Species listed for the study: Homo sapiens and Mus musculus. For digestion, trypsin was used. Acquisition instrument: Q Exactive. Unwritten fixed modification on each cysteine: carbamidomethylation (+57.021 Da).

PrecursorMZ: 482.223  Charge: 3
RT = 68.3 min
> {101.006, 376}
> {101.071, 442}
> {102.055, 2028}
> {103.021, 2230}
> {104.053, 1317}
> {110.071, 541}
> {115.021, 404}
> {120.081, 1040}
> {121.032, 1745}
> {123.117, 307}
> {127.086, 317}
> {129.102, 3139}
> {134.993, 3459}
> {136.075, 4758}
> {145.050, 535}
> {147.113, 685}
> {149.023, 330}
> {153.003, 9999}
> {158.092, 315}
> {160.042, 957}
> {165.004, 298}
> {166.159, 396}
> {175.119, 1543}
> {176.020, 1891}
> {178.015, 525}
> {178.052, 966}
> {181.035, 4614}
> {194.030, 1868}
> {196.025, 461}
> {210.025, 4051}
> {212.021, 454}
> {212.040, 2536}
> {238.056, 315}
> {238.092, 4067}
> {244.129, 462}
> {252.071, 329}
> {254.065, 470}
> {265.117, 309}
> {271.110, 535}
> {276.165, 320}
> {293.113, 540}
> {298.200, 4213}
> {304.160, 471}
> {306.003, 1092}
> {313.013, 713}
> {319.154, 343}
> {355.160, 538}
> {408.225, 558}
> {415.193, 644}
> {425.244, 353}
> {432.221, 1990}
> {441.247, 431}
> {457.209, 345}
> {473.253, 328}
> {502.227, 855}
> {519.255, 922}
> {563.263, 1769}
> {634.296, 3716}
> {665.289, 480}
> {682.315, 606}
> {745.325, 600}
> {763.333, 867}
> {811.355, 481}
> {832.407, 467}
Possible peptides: {"KDFQYEAMQER": "99%"}
PTMs: none | Molecular formula: C62H93N17O21S | Monoisotopic mass: 1443.6453 Da | Intensity explained: 30% | Bond coverage: 8 of 10 | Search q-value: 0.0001 | Observed mass: 1443.647 Da
Peak annotations: 175.119 (y1), 304.160 (y2), 432.221 (y3), 563.263 (y4), 634.296 (y5), 763.333 (y6), 244.129 (b2), 519.255 (b4), 682.315 (b5), 811.355 (b6), 158.092 (y1-NH3), 415.193 (y3-NH3), 745.325 (y6-H2O), 502.227 (b4-NH3), 665.289 (b5-NH3), 101.071 (Q immonium), 102.055 (E immonium), 104.053 (M immonium), 120.081 (F immonium), 136.075 (Y immonium)